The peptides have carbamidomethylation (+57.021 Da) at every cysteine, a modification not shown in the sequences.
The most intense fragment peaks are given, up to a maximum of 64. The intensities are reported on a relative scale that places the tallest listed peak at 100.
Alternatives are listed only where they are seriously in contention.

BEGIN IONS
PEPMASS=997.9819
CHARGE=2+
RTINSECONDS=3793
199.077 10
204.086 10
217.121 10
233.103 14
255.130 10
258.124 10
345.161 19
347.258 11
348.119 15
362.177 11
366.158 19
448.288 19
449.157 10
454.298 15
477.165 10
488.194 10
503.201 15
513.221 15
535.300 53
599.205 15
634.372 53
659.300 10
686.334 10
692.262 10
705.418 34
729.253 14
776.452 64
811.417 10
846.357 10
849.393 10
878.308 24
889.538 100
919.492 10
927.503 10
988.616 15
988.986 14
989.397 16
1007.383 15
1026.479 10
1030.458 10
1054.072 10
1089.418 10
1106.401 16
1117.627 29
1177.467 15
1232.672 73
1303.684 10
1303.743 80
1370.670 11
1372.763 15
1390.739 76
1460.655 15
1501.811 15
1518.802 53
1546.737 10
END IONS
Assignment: MESEQSADEVLAAVSTSLK 99%
Modified residues: none
Theoretical neutral mass: 1993.9514 Da
Error: -1.1 ppm
Bonds covered: 12 of 18
Species: Mus musculus
Neutral mass: 1993.949 Da
Interpreted peaks: 535.300 is y5 | 634.372 is y6 | 705.418 is y7 | 776.452 is y8 | 889.538 is y9 | 988.616 is y10 | 1117.627 is y11 | 1232.672 is y12 | 1303.684 is y13 | 1390.739 is y14 | 1518.802 is y15 | 348.119 is b3 | 477.165 is b4 | 692.262 is b6 | 878.308 is b8 | 1460.655 is b14 | 1089.418 is b10-NH3 | 988.986 is precursor-H2O²⁺

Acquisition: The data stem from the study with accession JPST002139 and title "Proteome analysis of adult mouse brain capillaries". The biological material was derived from Mus musculus. Experimental condition: time: adult. Digestion: trypsin. The instrument in this experiment was TripleTOF 5600.